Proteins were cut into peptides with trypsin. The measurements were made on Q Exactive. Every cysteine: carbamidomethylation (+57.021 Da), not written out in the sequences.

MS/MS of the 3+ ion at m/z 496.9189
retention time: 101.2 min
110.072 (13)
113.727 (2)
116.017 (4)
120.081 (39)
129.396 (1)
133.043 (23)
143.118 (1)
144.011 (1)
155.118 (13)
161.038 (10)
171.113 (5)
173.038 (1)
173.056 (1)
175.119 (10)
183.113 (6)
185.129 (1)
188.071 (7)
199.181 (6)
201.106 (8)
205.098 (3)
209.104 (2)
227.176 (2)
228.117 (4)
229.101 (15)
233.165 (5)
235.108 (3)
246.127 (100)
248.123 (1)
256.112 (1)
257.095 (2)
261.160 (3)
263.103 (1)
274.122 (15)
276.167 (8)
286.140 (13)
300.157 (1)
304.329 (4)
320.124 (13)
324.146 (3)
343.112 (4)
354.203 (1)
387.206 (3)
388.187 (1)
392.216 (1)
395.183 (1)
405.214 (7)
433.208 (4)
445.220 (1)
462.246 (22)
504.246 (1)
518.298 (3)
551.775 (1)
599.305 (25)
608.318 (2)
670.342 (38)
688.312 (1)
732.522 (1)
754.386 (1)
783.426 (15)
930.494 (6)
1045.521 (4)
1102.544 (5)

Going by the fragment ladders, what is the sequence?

Taking the precursor at m/z 496.9189 with its charge of 3+, we get a neutral mass of 1487.735 Da.

For the y series, read from the C-terminus and start from water plus a proton (19.018):
y1 175.119: +156.101 = R
y2 276.167: +101.048 = T
y3 462.246: +186.079 = W
y4 599.305: +137.059 = H
y5 670.342: +71.037 = A
y6 783.426: +113.084 = L/I
y7 930.494: +147.068 = F
y8 1045.521: +115.027 = D
y9 1102.544: +57.023 = G
From the last y ion to the intact peptide (MH+): 386.20 = an open gap

b series, read from the N-terminus, beginning at a proton (1.007):
b2 274.122: +273.115 = possibly C(+57.02) + L/I, or S + W
b3 387.206: +113.084 = L/I

Reading, N- to C-terminus: <273.115>LGDFLAHWTR (unresolved stretches are given as masses). Any L could be I.

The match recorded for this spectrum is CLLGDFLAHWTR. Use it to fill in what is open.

The gap of 273.115 is C(cam)L, calculated 273.115.
Whole peptide: calculated 1487.734 Da, measured 1487.735.

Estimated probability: 0.99
Labelled peaks: 175.12 (y1), 276.17 (y2), 462.25 (y3), 599.31 (y4), 300.16 (y4++), 670.34 (y5), 783.43 (y6), 392.22 (y6++), 930.49 (y7), 1045.52 (y8), 1102.54 (y9), 551.78 (y9++), 608.32 (y10++), 274.12 (b2), 387.21 (b3), 445.22 (y3-NH3), 256.11 (b2-H2O), 688.31 (b6-H2O), 133.04 (a1), 246.13 (a2), 143.12 (int. LG-CO), 171.11 (int. LG), 173.06 (int. GD), 185.13 (int. LA), 199.18 (int. LL-CO), 209.10 (int. AH), 227.18 (int. LL), 233.17 (int. FL-CO), 235.11 (int. DF-CO), 261.16 (int. FL), 263.10 (int. DF), 286.14 (int. LGD), 320.12 (int. GDF), 324.15 (int. HW), 395.18 (int. AHW), 433.21 (int. LGDF), 110.07 (immonium H), 120.08 (immonium F)